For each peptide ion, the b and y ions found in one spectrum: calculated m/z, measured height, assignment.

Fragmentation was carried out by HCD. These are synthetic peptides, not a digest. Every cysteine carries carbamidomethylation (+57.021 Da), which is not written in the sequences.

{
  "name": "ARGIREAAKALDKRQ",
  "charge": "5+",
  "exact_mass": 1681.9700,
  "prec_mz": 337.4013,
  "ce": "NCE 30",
  "ms2": [[147.076,130,"y1"],[216.140,203,"y3²⁺"],[228.470,29,"b6³⁺"],[273.653,203,"y4²⁺"],[277.680,116,"b5²⁺"],[303.178,275,"y2"],[318.526,29,"b9³⁺"],[330.195,391,"y5²⁺"],[342.201,652,"b6²⁺"],[365.714,507,"y6²⁺"],[377.720,623,"b7²⁺"],[413.238,362,"b8²⁺"],[418.242,232,"b12³⁺"],[429.761,58,"y7²⁺"],[431.272,841,"y3"],[465.280,58,"y8²⁺"],[477.286,493,"b9²⁺"],[512.804,188,"b10²⁺"],[546.299,1000,"y4"],[569.346,43,"b11²⁺"],[659.383,203,"y5"],[730.421,145,"y6"]]
}

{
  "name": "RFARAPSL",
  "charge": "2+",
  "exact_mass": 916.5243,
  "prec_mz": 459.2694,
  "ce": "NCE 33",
  "ms2": [[132.102,347,"y1"],[219.134,163,"y2"],[266.161,673,"b4²⁺"],[301.680,306,"b5²⁺"],[304.177,82,"b2"],[316.187,551,"y3"],[350.206,102,"b6²⁺"],[375.214,143,"b3"],[387.224,143,"y4"],[393.722,388,"b7²⁺"],[531.315,41,"b4"],[543.325,143,"y5"],[614.362,428,"y6"],[761.430,1000,"y7"]]
}

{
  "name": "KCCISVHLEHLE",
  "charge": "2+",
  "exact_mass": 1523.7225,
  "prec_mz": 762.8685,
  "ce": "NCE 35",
  "ms2": [[148.060,305,"y1"],[261.145,417,"y2"],[289.133,361,"b2"],[398.203,1000,"y3"],[443.207,527,"b7²⁺"],[449.164,139,"b3"],[499.749,139,"b8²⁺"],[527.246,305,"y4"],[562.248,139,"b4"],[564.270,361,"b9²⁺"],[618.806,583,"y10²⁺"],[632.800,527,"b10²⁺"],[640.330,333,"y5"],[649.280,56,"b5"],[689.342,167,"b11²⁺"],[698.821,83,"y11²⁺"],[748.348,222,"b6"],[777.389,583,"y6"],[876.457,83,"y7"],[885.407,250,"b7"],[963.489,361,"y8"],[998.491,333,"b8"],[1076.573,167,"y9"],[1127.534,500,"b9"],[1236.604,222,"y10"],[1396.635,111,"y11"]]
}

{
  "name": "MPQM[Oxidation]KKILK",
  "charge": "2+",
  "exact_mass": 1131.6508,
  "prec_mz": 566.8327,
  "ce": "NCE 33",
  "ms2": [[147.113,320,"y1"],[229.101,60,"b2"],[260.197,210,"y2"],[357.159,50,"b3"],[373.281,60,"y3"],[437.238,50,"b7²⁺"],[452.786,80,"y7²⁺"],[493.780,140,"b8²⁺"],[501.312,1000,"y8²⁺"],[629.471,80,"y5"],[632.289,70,"b5"],[760.384,60,"b6"],[776.506,120,"y6"],[873.469,70,"b7"],[904.565,130,"y7"],[1001.618,160,"y8"]]
}